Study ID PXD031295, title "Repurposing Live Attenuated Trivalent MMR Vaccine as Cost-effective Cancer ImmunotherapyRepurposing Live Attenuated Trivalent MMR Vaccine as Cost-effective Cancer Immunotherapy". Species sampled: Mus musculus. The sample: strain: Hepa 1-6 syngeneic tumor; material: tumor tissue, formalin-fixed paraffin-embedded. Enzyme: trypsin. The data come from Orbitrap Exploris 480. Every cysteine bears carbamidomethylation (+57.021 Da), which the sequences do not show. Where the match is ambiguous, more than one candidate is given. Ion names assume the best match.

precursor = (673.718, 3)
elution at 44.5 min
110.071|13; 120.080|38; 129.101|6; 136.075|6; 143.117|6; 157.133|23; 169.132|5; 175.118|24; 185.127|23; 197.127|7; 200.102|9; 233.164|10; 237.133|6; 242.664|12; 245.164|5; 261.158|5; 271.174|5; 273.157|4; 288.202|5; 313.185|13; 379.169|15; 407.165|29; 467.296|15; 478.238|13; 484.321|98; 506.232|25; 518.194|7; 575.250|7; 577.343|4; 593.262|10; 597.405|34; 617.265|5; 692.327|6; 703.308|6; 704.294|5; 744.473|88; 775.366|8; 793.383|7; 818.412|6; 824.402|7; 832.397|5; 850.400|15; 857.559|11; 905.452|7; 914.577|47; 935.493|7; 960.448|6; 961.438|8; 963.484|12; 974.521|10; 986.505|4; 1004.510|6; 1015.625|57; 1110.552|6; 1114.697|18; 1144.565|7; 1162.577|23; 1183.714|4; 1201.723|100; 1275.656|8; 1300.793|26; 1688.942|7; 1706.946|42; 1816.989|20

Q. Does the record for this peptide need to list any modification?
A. No, none.

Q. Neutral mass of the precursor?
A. With 1.00728 as the proton mass, (m/z − 1.00728) × 3 = 2018.132 Da.

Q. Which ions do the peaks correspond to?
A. 175.118 -> y1, 288.202 -> y2, 484.321 -> y4, 242.664 -> y4^2, 597.405 -> y5, 744.473 -> y6, 857.559 -> y7, 914.577 -> y8, 1015.625 -> y9, 1114.697 -> y10, 1201.723 -> y11, 1300.793 -> y12, 1706.946 -> y16, 185.127 -> b2, 313.185 -> b3, 818.412 -> b8, 1004.510 -> b10, 1162.577 -> b12, 1275.656 -> b13, 271.174 -> y2-NH3, 467.296 -> y4-NH3, 1183.714 -> y11-H2O, 1688.942 -> y16-H2O, 1816.989 -> y17-H2O, 986.505 -> b10-H2O, 1144.565 -> b12-H2O, 157.133 -> a2, 169.132 -> int. PV-CO, 197.127 -> int. PV, 200.102 -> int. AQ, 233.164 -> int. IF-CO, 237.133 -> int. HV, 261.158 -> int. IF, 407.165 -> int. PGDH, 506.232 -> int. PGDHV, 593.262 -> int. PGDHVS, 110.071 -> imm(H), 120.080 -> imm(F)

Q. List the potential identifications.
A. IAQPGDHVSVTGIFLPVLR (near certain)

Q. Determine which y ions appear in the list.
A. y1, y2, y4, y5, y6, y7, y8, y9, y10, y11, y12 and y16.

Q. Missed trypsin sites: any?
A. No missed cleavages.

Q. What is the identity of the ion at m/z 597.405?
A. What appears at m/z 597.405 is y5, namely the last 5 residues (LPVLR), charge 1+.